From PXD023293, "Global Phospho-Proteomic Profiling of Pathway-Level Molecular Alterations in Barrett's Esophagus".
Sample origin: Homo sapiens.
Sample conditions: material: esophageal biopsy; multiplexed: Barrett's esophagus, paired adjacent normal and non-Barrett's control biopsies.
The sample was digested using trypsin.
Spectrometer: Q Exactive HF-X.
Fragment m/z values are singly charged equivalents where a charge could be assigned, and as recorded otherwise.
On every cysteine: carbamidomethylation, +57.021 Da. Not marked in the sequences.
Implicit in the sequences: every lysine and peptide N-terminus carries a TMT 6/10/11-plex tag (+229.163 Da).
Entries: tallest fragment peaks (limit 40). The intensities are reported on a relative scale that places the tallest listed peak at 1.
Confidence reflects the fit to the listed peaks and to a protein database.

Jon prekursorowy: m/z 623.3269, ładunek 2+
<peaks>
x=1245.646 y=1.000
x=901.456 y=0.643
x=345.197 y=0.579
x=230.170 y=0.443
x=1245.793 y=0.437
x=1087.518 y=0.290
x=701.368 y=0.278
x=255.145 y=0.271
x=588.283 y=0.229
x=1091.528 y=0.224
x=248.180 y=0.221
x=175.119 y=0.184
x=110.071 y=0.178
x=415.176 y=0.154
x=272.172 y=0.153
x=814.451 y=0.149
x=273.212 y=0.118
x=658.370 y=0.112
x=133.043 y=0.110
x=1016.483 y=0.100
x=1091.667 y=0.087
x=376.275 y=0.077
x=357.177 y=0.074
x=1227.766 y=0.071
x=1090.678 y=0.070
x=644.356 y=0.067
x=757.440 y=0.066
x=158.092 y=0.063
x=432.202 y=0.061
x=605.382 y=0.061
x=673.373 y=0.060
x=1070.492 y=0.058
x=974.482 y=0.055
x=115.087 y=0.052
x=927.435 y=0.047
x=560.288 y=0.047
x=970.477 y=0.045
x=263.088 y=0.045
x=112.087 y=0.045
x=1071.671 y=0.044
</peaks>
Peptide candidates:
1. N[Deamidated]NELICPR (confidence 0.99)
PTMs: deamidation on N1
Formula: C49[13C]4H89N14[15N]O17S
Bond coverage: 6 of 7
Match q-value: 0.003
From protein: Serine protease inhibitor Kazal-type 5 (SPINK5, Q9NQ38)
Residues: 925-932
Fragment annotation: y1 +R 175.119, y2 +P 272.172, y3 +C 432.202, y5 +LI 658.370, y7 +NE 901.456, b1 +N[Deamidated] 345.197, b3 +NE 588.283, b4 +L 701.368, b5 +I 814.451, b6 +C 974.482, y1-17 158.092, y2-17 255.145, y3-17 415.176, a3 560.288, a4 673.373, precursor 1245.646, internal NEL 357.177, imm(R-17) 112.087, imm(C(cam)) 133.043, whole tag 230.170